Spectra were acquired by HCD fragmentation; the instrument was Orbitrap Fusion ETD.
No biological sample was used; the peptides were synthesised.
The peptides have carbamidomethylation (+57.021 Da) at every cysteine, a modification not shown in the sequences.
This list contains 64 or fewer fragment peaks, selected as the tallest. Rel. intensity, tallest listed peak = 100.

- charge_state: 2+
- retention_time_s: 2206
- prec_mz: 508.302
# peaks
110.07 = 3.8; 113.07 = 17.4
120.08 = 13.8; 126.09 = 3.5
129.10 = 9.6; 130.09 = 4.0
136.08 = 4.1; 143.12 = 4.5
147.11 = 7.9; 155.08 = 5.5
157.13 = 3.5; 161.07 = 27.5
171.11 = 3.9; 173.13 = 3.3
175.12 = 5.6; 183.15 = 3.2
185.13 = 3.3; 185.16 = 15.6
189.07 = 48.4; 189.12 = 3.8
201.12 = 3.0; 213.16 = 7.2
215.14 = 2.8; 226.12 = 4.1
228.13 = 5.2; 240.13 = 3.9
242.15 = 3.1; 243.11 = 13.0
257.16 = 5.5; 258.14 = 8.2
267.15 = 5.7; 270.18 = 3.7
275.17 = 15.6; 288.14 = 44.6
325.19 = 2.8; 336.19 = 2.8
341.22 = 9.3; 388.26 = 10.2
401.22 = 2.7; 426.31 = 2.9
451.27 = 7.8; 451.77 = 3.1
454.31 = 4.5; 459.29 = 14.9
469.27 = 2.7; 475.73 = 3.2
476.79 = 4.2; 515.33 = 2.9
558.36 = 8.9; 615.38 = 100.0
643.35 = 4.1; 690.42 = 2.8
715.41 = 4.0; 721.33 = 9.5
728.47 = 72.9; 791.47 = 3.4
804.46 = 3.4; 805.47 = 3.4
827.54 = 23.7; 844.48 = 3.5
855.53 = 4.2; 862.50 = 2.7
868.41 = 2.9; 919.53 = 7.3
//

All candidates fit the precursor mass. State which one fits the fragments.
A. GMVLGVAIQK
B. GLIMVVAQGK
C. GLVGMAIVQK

Option A: GMVLGVAIQK. b and y ions matched to peaks: 11 for A, 2 for B and 5 for C.

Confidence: 0.99
Fragment assignments:
129.10	y1-H2O
130.09	y1-NH3
143.12	int. LG-CO
147.11	y1
157.13	int. AI-CO
161.07	a2
171.11	int. LG
185.13	int. AI
185.16	int. VL-CO
189.07	b2
213.16	int. VL
228.13	int. GVA
242.15	int. IQ
257.16	y2-H2O
258.14	y2-NH3
270.18	int. VLG
275.17	y2
288.14	b3
341.22	int. LGVA
388.26	y3
401.22	b4
459.29	y4
558.36	y5
615.38	y6
728.47	y7
827.54	y8